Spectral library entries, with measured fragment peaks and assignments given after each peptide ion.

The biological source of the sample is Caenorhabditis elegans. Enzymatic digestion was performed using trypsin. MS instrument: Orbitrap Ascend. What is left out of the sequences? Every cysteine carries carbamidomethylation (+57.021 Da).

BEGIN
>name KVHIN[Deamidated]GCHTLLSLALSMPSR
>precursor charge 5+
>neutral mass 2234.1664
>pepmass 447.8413
110.071 = 3 H immonium
120.081 = 4
129.102 = 3
143.081 = 7
143.478 = 3
149.023 = 2
157.134 = 3
158.092 = 2 y1-NH3
173.128 = 3 int(LS-CO)
175.119 = 16 y1
180.105 = 14 y3²⁺
183.113 = 3 int(LS-H2O)
191.085 = 5
201.123 = 4 int(LS)
245.625 = 2 y4²⁺
254.150 = 3
262.151 = 8 y2
311.182 = 3
341.193 = 5 y3-H2O
342.177 = 8 y3-NH3
343.015 = 3
359.203 = 100 y3
361.025 = 2
365.228 = 2 b3
432.085 = 2
442.243 = 2
454.572 = 3 b12³⁺
478.314 = 3 b4
490.244 = 19 y4
515.749 = 2 b9-H2O²⁺
515.945 = 2 b14³⁺
524.753 = 5 b9²⁺
558.765 = 2
559.266 = 4 y5-H2O
567.298 = 3
572.290 = 4 b10-H2O²⁺
577.276 = 48 y5
581.295 = 10 b10²⁺
582.650 = 2 b16³⁺
591.300 = 2
593.343 = 2 b5
615.805 = 3
623.837 = 3
628.834 = 2 b11-H2O²⁺
629.334 = 2 b11-H2O²⁺ 13C
637.837 = 15 b11²⁺
663.344 = 4
663.840 = 4
672.348 = 47 y6-H2O
681.353 = 34 b12²⁺
690.361 = 5 y6
707.867 = 2
714.893 = 3
716.875 = 3
719.883 = 2
720.381 = 4
723.900 = 5
728.890 = 27 b13-H2O²⁺
737.896 = 27 b13²⁺
759.416 = 3
764.408 = 6 b14-H2O²⁺
764.909 = 6 b14-H2O²⁺ 13C
773.414 = 44 b14²⁺
829.956 = 4 b15²⁺
END
ID confidence: 98%